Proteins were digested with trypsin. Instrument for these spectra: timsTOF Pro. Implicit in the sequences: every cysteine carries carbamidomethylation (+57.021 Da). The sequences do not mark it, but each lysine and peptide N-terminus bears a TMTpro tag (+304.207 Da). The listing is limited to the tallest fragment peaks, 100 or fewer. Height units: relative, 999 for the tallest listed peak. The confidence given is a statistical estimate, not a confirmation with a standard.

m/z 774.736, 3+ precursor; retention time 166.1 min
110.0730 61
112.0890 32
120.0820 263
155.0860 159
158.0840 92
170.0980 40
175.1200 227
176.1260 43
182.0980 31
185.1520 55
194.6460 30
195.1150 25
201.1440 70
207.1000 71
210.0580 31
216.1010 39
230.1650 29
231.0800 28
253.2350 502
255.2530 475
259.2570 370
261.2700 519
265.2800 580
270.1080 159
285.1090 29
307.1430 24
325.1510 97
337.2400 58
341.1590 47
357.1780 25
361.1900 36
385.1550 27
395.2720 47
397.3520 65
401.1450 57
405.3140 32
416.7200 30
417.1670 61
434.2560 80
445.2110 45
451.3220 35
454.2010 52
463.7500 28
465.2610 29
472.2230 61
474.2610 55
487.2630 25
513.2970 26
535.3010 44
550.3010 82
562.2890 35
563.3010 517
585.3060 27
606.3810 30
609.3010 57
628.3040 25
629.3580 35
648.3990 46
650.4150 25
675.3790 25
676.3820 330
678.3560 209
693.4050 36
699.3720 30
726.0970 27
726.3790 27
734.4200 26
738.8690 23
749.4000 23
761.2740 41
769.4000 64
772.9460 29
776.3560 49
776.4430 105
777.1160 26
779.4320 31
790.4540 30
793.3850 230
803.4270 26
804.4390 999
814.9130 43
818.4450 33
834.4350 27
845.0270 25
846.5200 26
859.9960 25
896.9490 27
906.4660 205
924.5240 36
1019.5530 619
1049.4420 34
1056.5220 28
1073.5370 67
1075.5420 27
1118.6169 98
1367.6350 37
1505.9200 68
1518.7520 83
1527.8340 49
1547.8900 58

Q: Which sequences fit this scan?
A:
1. EEIQPGDMVIIDQFIDR (prob. 99%)

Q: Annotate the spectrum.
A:
m/z 804.44: b4
m/z 1019.55: y8
m/z 563.30: b2
m/z 676.38: b3
m/z 120.08: imm F
m/z 793.39: y6
m/z 175.12: y1
m/z 678.36: y5
m/z 906.47: y7
m/z 270.11: int(PGD)
m/z 776.44: a4
m/z 1118.62: y9
m/z 1518.75: y13
m/z 550.30: y4
m/z 434.26: b1
m/z 1073.54: b7
m/z 401.15: int(PGDM)
m/z 776.36: y6-NH3
m/z 648.40: a3
m/z 535.30: a2
m/z 814.91: y14-H2O++
m/z 1056.52: b7-NH3
m/z 357.18: int(IDQ)

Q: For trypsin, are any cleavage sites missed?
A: Zero.

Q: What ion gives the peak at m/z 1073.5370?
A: mz=1073.5370; ion=b7; description=the first 7 residues (EEIQPGD), charge 1+